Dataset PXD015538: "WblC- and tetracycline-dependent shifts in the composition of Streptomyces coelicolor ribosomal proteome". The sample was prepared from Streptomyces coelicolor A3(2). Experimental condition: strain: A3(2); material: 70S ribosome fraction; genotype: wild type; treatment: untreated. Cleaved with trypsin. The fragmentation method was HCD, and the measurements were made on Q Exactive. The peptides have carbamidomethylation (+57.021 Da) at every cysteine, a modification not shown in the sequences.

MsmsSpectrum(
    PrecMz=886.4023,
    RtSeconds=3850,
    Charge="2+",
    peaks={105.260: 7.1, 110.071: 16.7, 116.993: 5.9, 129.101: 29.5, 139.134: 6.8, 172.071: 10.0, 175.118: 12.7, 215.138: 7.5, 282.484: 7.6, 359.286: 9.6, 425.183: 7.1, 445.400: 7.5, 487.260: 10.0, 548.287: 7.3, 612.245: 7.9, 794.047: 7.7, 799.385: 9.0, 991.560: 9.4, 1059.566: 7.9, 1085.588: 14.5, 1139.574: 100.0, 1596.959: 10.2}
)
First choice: NGGSMADPGSVSYLFNR
Match probability: 60%
Other possibilities: none found
Precursor neutral mass: 1770.790 Da
Peak labels:
b2: 172.071
y1: 175.118
y10: 1139.574